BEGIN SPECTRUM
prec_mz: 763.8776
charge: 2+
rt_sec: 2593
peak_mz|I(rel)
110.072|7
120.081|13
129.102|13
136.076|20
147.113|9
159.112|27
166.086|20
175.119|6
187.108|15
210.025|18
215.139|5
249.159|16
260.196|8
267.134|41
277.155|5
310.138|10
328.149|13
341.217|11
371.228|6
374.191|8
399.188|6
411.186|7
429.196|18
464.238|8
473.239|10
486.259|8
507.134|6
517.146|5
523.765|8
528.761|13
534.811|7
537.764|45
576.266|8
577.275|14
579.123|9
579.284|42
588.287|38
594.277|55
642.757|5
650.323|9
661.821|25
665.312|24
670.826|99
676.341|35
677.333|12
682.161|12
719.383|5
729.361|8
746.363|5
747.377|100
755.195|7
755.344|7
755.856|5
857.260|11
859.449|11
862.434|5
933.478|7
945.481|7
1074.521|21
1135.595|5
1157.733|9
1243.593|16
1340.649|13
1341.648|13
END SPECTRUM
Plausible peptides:
* SVPPSASHVAPTETF	0.80
Explained peaks:
670.826 → y13++
594.277 → y5
579.284 → internal PSASHV
267.134 → y2
159.112 → a2
661.821 → y13-H2O++
665.312 → y6
166.086 → y1
429.196 → internal PTET
1243.593 → y12
187.108 → b2
577.275 → internal PPSASH
1341.648 → y13 13C
120.081 → imm F
1340.649 → y13
328.149 → internal PTE
310.138 → internal PTE-H2O
576.266 → y5-H2O
110.072 → imm H
933.478 → b10
399.188 → internal APTE
862.434 → b9

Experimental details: The biological source of the sample is Homo sapiens. Experimental condition: material: nasal mucosa tissue; clinical group: chronic rhinosinusitis. The proteins were cleaved with trypsin. Instrument: Q Exactive HF, HCD.